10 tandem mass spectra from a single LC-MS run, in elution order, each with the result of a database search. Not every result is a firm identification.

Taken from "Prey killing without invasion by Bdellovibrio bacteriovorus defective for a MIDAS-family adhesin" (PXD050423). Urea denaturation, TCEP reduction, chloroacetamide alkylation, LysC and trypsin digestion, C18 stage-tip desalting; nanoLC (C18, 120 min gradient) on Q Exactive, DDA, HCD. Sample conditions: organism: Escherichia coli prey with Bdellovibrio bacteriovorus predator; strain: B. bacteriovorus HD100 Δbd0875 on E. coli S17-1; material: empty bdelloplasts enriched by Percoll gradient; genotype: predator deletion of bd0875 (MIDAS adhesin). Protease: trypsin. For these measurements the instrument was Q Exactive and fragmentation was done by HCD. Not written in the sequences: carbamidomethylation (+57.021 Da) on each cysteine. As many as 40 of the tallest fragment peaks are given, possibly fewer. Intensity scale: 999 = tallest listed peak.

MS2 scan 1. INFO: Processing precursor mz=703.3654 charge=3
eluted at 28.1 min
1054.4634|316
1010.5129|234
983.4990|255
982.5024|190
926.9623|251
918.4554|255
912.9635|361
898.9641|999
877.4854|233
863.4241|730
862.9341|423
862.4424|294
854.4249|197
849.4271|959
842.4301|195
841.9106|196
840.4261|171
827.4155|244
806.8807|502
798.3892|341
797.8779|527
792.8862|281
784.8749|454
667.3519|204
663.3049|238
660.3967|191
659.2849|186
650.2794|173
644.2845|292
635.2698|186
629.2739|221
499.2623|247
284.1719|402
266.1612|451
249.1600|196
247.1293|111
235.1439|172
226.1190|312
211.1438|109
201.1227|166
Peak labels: {"y2": 284.1719, "y15++": 862.4424, "y16++": 926.9623, "y17++": 983.4990, "b10": 1054.4634, "b12++": 663.3049, "b15++": 806.8807, "b16++": 863.4241, "b17++": 912.9635, "y2-H2O": 266.1612, "y16-NH3++": 918.4554, "y18-NH3++": 1010.5129, "b15-H2O++": 797.8779, "b16-H2O++": 854.4249}
Candidate: AAIEYAIANDRDSVTLVHK and a sodium ion in place of a proton (+21.982 Da), position not fixed by the fragments (confidence 0.40) or another sequence or form (confidence 0.60)

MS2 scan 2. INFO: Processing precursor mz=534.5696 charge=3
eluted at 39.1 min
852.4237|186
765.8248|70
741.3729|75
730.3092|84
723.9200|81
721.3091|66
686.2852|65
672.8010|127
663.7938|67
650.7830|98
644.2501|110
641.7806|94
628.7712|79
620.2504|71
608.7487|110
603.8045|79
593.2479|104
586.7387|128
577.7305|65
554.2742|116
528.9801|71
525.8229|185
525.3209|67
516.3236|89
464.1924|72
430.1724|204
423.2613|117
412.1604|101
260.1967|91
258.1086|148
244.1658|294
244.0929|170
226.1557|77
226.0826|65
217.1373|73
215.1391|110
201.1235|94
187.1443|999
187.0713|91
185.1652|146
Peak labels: {"y2": 244.1658, "y12++": 672.8010, "y13++": 730.3092, "y14++": 765.8248, "b3": 258.1086, "y2-H2O": 226.1557, "y10-NH3++": 593.2479, "y11-NH3++": 628.7712, "y12-H2O++": 663.7938, "y13-H2O++": 721.3091}
Candidate: AADAAFAEWGQTTPK plus a calcium ion in place of two protons (+37.947 Da), site not determined (confidence 0.40) or another sequence or form (confidence 0.60)

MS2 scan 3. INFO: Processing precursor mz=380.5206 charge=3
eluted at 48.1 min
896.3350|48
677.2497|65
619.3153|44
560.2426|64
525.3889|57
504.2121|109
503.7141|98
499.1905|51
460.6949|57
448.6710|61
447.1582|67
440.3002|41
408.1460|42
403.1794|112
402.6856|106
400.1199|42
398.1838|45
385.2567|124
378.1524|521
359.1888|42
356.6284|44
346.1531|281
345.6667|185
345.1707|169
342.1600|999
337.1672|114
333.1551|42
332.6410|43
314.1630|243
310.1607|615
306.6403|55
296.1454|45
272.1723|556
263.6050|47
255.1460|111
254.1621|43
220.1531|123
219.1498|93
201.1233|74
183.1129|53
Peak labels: none made
Candidate: no peptide assigned

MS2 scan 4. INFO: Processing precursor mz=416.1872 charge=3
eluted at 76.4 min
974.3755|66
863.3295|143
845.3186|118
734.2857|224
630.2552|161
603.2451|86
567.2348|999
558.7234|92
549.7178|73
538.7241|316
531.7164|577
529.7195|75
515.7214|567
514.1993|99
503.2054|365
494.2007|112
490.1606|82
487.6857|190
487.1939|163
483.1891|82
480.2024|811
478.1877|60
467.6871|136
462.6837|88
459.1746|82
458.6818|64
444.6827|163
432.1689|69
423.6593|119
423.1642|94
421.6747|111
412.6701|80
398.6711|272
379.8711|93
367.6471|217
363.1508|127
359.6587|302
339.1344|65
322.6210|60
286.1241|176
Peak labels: none made
Candidate: unknown

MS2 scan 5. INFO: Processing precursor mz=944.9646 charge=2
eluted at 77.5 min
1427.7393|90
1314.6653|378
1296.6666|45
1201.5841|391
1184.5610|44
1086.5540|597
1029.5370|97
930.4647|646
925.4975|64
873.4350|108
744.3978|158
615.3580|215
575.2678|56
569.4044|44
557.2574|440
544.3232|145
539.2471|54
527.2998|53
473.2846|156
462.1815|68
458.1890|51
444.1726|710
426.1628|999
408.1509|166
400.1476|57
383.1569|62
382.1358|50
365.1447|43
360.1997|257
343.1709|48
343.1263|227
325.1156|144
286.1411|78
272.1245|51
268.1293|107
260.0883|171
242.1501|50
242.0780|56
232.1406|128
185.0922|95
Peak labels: {"y2": 232.1406, "y3": 360.1997, "y4": 473.2846, "y5": 544.3232, "y6": 615.3580, "y7": 744.3978, "y8": 873.4350, "y9": 930.4647, "y10": 1029.5370, "y11": 1086.5540, "y12": 1201.5841, "y13": 1314.6653, "y14": 1427.7393, "b2": 260.0883, "b4": 462.1815, "b5": 575.2678, "y3-NH3": 343.1709, "y5-NH3": 527.2998, "y12-NH3": 1184.5610, "y13-H2O": 1296.6666, "b2-H2O": 242.0780, "b3-H2O": 343.1263, "b4-H2O": 444.1726, "b5-H2O": 557.2574, "int. IQ": 242.1501, "int. DGV": 272.1245, "int. IDG": 286.1411}
Candidate: [Carbamyl]-DTTTIIDGVGEEAAIQGR (confidence 0.85) or another sequence or form (confidence 0.15)
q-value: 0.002

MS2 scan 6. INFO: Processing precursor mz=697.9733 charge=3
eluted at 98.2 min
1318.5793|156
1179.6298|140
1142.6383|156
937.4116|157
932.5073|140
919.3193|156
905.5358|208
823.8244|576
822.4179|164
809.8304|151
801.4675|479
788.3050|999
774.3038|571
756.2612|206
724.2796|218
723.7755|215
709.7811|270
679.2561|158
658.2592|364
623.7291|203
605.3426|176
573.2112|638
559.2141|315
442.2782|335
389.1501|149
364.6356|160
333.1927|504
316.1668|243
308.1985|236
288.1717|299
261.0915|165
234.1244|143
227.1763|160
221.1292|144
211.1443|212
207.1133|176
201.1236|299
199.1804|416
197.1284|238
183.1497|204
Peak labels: {"y2": 333.1927, "b2": 201.1236, "b6": 756.2612, "b7": 919.3193, "y2-NH3": 316.1668, "y15-H2O++": 937.4116}
Candidate: SLECVEYPELGMEAIWK plus a calcium ion in place of two protons (+37.947 Da), site not determined (confidence 0.40) or another sequence or form (confidence 0.60)

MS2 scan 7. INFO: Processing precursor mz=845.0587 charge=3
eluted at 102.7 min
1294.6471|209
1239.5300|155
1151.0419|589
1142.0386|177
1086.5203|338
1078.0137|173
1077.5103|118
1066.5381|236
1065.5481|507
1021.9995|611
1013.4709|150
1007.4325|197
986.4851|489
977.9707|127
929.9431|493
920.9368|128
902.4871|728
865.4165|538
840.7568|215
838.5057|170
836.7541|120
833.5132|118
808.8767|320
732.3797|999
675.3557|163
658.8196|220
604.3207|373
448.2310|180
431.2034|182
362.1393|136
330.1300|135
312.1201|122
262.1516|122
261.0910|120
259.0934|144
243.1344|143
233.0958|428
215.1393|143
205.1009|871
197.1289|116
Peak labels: {"y2": 262.1516, "y3": 448.2310, "y5": 604.3207, "y6": 675.3557, "y7": 732.3797, "y9": 902.4871, "y10": 1065.5481, "y12": 1294.6471, "y15++": 808.8767, "y16++": 865.4165, "y17++": 929.9431, "y18++": 986.4851, "y19++": 1021.9995, "y20++": 1086.5203, "y21++": 1151.0419, "b2": 233.0958, "b3": 362.1393, "b11": 1239.5300, "y3-NH3": 431.2034, "y17-H2O++": 920.9368, "y18-NH3++": 977.9707, "y20-H2O++": 1077.5103, "y20-NH3++": 1078.0137, "y21-H2O++": 1142.0386, "a2": 205.1009, "int. LE-CO": 215.1393, "int. LE": 243.1344, "int. EE": 259.0934, "int. ME": 261.0910, "int. EEA-H2O": 312.1201, "int. EEA": 330.1300}
Candidate: TMEEALELANDTQYGLGAGVWSR + a sodium ion in place of a proton (+21.982 Da) (site open) (confidence 0.90)

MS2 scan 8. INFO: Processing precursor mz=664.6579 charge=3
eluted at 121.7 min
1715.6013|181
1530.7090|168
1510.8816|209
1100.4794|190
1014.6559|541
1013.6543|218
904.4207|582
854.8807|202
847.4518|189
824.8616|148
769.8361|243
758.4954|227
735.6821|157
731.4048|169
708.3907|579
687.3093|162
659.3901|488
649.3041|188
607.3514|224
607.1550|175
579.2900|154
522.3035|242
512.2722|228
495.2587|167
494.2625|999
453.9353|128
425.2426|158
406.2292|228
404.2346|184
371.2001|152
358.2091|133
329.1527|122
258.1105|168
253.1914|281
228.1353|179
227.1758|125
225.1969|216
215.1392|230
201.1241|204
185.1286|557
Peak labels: {"y4": 522.3035, "y5": 708.3907, "y12++": 769.8361, "y14++": 854.8807, "y15++": 904.4207, "b2": 185.1286, "int. AVG": 228.1353}
Candidate: LAVGLYDGMNLDWLAYR and a sodium ion in place of a proton (+21.982 Da), position not fixed by the fragments (confidence 0.40) or another sequence or form (confidence 0.60)

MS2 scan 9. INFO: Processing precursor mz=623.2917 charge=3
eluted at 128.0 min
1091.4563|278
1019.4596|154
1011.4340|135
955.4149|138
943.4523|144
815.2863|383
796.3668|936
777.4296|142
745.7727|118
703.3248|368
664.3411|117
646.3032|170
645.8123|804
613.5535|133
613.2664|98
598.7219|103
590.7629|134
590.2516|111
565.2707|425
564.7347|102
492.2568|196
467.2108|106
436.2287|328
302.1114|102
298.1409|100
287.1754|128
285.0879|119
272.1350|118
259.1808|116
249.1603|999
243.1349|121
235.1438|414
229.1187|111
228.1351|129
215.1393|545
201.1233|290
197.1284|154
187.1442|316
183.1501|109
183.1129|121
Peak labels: {"y3": 436.2287, "y4": 565.2707, "y5": 664.3411, "y6": 777.4296, "y10++": 645.8123, "y11++": 703.3248, "y12++": 796.3668, "b8": 1091.4563, "y2-NH3": 272.1350, "y8-NH3": 1011.4340, "a2": 249.1603, "int. VE-CO": 201.1233, "int. VE": 229.1187}
Candidate: YIWDYVNDLVEFNR plus a sodium ion in place of a proton (+21.982 Da), site not determined (confidence 0.90)

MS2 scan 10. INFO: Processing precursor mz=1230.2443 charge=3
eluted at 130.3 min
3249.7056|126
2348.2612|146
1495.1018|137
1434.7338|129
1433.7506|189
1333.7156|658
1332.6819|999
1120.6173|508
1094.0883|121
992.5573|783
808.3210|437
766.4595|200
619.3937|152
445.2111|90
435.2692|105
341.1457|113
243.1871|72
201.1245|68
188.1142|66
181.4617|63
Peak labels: {"y3": 435.2692, "y5": 619.3937, "y6": 766.4595, "y8": 992.5573, "y9": 1120.6173, "y11": 1332.6819, "y12": 1433.7506, "b2": 201.1245, "int. PDQ": 341.1457, "int. PEFA": 445.2111}
Candidate: SIPFTM[Oxidation]EADSLNCCVLGEDVTPDQPEFALFIR selected as M+1 (confidence 0.85) or another sequence or form (confidence 0.15)
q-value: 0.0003